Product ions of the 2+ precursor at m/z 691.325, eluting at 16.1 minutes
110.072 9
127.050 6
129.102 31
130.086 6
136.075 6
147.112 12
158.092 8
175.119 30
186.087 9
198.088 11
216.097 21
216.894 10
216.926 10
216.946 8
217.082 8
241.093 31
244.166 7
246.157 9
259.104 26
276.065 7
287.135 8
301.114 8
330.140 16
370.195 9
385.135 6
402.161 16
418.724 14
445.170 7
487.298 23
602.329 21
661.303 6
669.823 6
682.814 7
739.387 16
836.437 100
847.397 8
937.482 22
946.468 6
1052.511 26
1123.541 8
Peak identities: y(1) +R 175.119, y(2) +A 246.157, y(5) +AAV 487.298, y(6) +D 602.329, y(7) +H 739.387, y(7)^2 370.195, y(8) +P 836.437, y(8)^2 418.724, y(9) +T 937.482, y(10) +D 1052.511, y(11) +A 1123.541, b(2) +[+43.0058]-TN 259.104, b(3) +A 330.140, b(4) +D 445.170, y(1)-NH3 158.092, b(2)-H2O 241.093, precursor-NH3^2 682.814, internal NA 186.087, internal DT 217.082, internal NAD 301.114, internal NADT 402.161, Imm-H 110.072
Likeliest peptide: [+43.0058]-TNADTPHDAAVAR
Estimated confidence: 0.90
PTMs: carbamylation on the N-terminus | Theoretical neutral mass: 1380.6382 Da | Share of listed intensity explained: 71% | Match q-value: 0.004 | Protein: Pyruvate, phosphate dikinase (QR46_0698, A0A132NZX6) | Protein positions: 547-559 | Taxon: Giardia duodenalis | Neutral mass: 1380.635 Da

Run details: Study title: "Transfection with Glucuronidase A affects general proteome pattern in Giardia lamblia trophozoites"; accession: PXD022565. Species of origin: Giardia duodenalis assemblage B. Sample details: strain: WBC6; material: trophozoites; genotype: wild type (untransfected); medium: modified TYI-S-33. Peptides were generated by digestion with trypsin. The spectra come from Q Exactive HF, and fragmentation was by HCD.